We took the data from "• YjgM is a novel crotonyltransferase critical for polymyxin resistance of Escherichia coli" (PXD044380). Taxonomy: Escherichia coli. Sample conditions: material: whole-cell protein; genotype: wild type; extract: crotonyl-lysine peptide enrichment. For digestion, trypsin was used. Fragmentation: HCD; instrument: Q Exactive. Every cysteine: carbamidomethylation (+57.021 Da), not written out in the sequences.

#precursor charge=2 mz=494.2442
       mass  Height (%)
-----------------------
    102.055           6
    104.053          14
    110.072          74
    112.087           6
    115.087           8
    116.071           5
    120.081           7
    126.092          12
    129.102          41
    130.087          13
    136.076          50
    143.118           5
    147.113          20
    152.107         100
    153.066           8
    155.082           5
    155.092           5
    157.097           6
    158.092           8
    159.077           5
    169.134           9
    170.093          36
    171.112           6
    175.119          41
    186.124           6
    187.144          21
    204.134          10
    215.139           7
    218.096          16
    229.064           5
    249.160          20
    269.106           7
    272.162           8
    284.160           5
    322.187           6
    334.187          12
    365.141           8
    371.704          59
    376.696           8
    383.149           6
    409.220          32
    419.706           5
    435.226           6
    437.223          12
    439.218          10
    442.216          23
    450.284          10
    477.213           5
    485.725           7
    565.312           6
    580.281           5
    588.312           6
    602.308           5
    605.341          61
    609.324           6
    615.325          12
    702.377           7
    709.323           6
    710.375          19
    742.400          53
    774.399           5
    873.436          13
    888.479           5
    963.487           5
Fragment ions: 110.072 is H immonium, 605.341 is y4, 371.704 is y5 2+, 742.400 is y5, 175.119 is y1, 409.220 is y3, 218.096 is a2, 104.053 is M immonium, 873.436 is y6, 334.187 is int. HK[+68.0262], 437.223 is y6 2+, 365.141 is b3-H2O, 158.092 is y1-NH3, 120.081 is F immonium, 269.106 is int. MH, 383.149 is b3, 112.087 is R-NH3 immonium, 322.187 is y2, 588.312 is y4-NH3, 284.160 is int. K[+68.0262]S, 229.064 is b2-NH3
Sequence: NMHK[+68.0262]SFR (very likely, 90%)
Calculated monoisotopic mass: 986.4756 Da; Precursor error: -1.8 ppm; Explained intensity: 44%; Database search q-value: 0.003; Source protein: Proline--tRNA ligase (proS, Q8X8W2); Species: Escherichia coli; Peptide ends: one end was not made by the enzyme; Order not shown by the fragments: none